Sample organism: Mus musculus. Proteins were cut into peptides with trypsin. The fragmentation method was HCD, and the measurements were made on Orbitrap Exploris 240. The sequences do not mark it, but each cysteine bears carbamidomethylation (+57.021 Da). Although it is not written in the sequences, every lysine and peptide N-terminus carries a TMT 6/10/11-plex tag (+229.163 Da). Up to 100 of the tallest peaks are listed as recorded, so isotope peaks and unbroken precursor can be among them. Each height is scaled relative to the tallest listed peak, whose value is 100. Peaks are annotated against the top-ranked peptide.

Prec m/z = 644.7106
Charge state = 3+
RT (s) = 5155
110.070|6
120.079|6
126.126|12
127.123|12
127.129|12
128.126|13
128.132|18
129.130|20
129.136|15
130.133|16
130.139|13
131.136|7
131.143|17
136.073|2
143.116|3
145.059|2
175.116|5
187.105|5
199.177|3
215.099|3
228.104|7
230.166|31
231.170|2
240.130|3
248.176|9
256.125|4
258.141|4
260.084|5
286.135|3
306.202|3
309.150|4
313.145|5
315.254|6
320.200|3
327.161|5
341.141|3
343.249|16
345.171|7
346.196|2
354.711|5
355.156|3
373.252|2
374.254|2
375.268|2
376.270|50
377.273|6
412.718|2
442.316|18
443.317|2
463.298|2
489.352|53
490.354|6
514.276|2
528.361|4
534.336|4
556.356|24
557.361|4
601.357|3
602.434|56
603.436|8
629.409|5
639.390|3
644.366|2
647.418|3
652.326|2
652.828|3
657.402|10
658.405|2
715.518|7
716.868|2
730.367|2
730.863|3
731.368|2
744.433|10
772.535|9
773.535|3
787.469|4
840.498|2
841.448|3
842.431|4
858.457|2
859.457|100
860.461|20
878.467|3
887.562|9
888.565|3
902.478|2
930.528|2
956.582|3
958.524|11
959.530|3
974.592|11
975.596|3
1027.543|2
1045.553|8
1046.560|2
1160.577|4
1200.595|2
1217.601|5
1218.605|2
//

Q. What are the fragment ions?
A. 859.457 = b6, 602.434 = y3, 489.352 = y2, 376.270 = y1, 230.166 = whole tag, 556.356 = b3, 860.461 = b6+i, 129.130 = reporter, 128.132 = reporter, 442.316 = b2, 131.143 = reporter, 130.133 = reporter, 343.249 = b1, 129.136 = reporter, 128.126 = reporter, 130.139 = reporter, 127.129 = reporter, 126.126 = reporter, 127.123 = reporter, 974.592 = y7, 958.524 = b7, 657.402 = b4, 744.433 = b5, 772.535 = y5, 887.562 = y6, 603.436 = y3+i, 1045.553 = b8, 131.136 = reporter, 715.518 = y4, 315.254 = a1, 377.273 = y1+i, 490.354 = y2+i, 187.105 = internal VS, 629.409 = a4, 1217.601 = b10, 260.084 = internal SDG, 528.361 = a3, 842.431 = b6-17, 1160.577 = b9, 557.361 = b3+i, 286.135 = internal DGI, 888.565 = y6+i, 959.530 = b7+i, 956.582 = y7-18, 215.099 = internal DV, 841.448 = b6-18, 975.596 = y7+i, 773.535 = y5+i, 639.390 = b4-18, 1027.543 = b8-18, 658.405 = b4+i, 930.528 = a7, 231.170 = whole tag+i, 1218.605 = b10+i, 443.317 = b2+i, 1046.560 = b8+i

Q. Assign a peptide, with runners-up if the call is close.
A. IVNTSDVSDGILLK
Probability: 99%

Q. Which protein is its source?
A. Intermembrane lipid transfer protein VPS13C (Vps13c, Q8BX70), residues 1492 to 1505.

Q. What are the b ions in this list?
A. b1, b2, b3, b4, b5, b6, b7, b8, b9 and b10.

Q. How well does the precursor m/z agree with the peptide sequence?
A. That is an error of -12.7 ppm, since the calculated m/z is 644.7188.